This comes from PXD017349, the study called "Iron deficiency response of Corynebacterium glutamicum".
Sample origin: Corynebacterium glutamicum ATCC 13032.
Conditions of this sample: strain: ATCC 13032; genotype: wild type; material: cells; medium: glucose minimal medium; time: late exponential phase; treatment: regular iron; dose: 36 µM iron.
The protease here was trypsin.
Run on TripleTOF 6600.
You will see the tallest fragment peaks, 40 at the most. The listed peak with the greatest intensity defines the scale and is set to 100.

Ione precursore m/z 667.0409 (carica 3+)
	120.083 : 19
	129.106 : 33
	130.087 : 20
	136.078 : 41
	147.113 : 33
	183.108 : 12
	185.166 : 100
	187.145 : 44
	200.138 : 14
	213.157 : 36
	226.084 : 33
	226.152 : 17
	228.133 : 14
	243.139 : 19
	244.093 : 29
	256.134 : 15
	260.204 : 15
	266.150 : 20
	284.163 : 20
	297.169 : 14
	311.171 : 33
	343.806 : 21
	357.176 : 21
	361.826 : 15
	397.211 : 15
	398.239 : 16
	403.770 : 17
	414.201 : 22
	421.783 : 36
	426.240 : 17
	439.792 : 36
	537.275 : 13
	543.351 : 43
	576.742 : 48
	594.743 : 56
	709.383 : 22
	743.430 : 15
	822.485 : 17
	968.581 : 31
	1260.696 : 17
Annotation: 147.113 y1; 543.351 y5; 743.430 y7; 968.581 y9; 1260.696 y11; 213.157 b2; 130.087 y1-NH3; 185.166 a2; 266.150 int PSV-H2O; 284.163 int PSV; 357.176 int IEN; 398.239 int NIGI; 414.201 int ENIG; 136.078 imm(Y)
Ranking:
#1 VIENIGIYEPKAEPSVIK	90%
Share of listed intensity explained: 41%
Protein match: Small ribosomal subunit protein bS16 (rpsP, Q8NNX3)
Taxon: Corynebacterium glutamicum